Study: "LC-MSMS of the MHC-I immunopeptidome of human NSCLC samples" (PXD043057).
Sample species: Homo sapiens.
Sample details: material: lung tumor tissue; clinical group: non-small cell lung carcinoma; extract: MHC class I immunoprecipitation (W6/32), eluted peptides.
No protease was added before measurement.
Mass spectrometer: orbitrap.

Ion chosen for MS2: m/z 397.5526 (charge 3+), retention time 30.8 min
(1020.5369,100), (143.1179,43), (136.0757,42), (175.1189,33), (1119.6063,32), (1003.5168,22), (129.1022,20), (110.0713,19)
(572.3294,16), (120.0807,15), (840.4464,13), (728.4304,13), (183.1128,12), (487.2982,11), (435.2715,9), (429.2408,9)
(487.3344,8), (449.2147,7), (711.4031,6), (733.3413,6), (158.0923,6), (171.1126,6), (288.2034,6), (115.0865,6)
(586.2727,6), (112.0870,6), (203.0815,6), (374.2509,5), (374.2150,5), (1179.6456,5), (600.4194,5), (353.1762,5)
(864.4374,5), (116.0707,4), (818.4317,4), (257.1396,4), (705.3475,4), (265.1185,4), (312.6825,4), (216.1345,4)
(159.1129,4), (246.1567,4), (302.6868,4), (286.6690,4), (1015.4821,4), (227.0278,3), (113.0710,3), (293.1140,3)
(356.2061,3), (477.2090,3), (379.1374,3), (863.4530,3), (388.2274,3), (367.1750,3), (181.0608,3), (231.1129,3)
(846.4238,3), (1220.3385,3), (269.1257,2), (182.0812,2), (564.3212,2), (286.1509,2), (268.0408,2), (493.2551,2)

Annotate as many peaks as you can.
[(175.1189, "y1"), (288.2034, "y2"), (435.2715, "y3"), (572.3294, "y4"), (286.6690, "y4^2+"), (728.4304, "y5"), (429.2408, "y6^2+"), (1020.5369, "y7"), (1119.6063, "y8"), (171.1126, "b2"), (158.0923, "y1-NH3"), (711.4031, "y5-NH3"), (356.2061, "y5-NH3^2+"), (840.4464, "y6-NH3"), (1003.5168, "y7-NH3"), (143.1179, "a2"), (265.1185, "internal YE-CO"), (286.1509, "internal ER"), (293.1140, "internal YE"), (449.2147, "internal YER"), (586.2727, "internal YERH"), (110.0713, "imm(H)"), (112.0870, "imm(R-NH3)"), (120.0807, "imm(F)"), (136.0757, "imm(Y)")]

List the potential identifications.
AVYERHFLR
Reliability: confident
Next best: -

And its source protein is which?
Inositol 1,4,5-trisphosphate receptor-interacting protein (ITPRIP, Q8IWB1), residues 385 to 393.

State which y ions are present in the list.
y1, y2, y3, y4, y5, y6, y7 and y8.